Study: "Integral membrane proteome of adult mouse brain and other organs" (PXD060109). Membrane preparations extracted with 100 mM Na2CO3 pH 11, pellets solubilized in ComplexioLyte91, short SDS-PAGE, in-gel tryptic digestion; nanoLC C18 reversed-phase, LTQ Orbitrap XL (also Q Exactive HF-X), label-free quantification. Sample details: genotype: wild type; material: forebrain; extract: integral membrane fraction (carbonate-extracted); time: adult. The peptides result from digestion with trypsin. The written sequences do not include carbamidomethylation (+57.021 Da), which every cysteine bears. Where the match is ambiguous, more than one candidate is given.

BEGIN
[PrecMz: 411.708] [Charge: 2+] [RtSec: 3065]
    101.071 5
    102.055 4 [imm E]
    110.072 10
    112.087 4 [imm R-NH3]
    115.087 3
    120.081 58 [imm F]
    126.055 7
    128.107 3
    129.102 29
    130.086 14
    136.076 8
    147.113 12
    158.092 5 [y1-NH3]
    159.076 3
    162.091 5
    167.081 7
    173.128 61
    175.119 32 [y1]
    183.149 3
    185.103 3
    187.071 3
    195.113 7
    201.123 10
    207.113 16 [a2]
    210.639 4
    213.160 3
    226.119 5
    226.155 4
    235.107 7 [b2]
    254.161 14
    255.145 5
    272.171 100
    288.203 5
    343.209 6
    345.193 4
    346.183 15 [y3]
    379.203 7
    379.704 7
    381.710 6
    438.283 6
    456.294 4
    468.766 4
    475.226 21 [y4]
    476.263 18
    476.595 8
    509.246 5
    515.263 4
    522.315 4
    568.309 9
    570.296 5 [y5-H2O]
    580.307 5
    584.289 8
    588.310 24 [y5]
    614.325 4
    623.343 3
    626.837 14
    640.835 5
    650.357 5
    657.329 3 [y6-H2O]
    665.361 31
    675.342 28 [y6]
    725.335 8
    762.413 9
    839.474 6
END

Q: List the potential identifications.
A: FSIEGNR (confidence 99%)

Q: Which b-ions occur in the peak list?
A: b2.

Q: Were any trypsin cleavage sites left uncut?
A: It has none.